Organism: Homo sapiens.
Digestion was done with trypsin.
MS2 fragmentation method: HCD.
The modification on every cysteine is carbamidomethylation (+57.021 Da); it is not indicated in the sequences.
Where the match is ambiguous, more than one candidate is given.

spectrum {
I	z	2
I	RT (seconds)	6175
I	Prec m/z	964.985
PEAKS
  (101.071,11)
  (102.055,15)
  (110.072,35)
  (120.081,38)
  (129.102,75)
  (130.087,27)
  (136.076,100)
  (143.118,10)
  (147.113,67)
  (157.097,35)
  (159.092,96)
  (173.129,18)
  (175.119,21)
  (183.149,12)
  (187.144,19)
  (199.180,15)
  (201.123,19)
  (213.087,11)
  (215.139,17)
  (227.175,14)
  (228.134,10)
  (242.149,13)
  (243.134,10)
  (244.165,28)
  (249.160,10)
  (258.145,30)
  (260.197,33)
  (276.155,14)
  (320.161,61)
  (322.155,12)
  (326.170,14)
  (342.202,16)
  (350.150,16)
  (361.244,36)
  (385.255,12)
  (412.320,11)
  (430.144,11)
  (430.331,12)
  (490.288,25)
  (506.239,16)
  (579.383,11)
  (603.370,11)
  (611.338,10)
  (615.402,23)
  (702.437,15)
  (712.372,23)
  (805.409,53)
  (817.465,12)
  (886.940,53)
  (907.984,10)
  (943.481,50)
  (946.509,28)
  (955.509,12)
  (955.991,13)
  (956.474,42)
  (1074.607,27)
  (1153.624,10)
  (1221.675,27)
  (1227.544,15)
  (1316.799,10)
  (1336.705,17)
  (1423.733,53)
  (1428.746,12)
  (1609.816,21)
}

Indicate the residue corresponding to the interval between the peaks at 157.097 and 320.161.
Subtraction gives 163.064, which matches the residue mass of tyrosine (Y) (163.063).

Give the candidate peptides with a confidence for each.
[Carbamyl]-IYWSDFKEDVIETIK (99%)

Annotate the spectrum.
ion	m/z
y1+	147.11
y2+	260.20
y3+	361.24
y4+	490.29
y5+	603.37
y6+	702.44
y7+	817.47
y8+	946.51
y9+	1074.61
y10+	1221.68
y10++	611.34
y11+	1336.71
y12+	1423.73
y12++	712.37
y13+	1609.82
y13++	805.41
y14++	886.94
b1+	157.10
b2+	320.16
b3+	506.24
b9+	1227.54
y1-NH3+	130.09
a1+	129.10
precursor-H2O++	955.99
precursor-NH3++	956.47
internal TI-CO	187.14
internal TI	215.14
internal IE	243.13
internal KE	258.15
internal YW-CO	322.16
internal VIE	342.20
internal YW	350.15
immonium E	102.06
immonium F	120.08
immonium Y	136.08
immonium W	159.09

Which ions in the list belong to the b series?
b1, b2, b3 and b9.

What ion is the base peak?
m/z 136.076 = immonium Y; the immonium ion of tyrosine.

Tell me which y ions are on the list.
y1, y2, y3, y4, y5, y6, y7, y8, y9, y10, y11, y12, y13 and y14.

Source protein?
Low-density lipoprotein receptor-related protein 2 (LRP2, P98164), residues 4244 to 4258.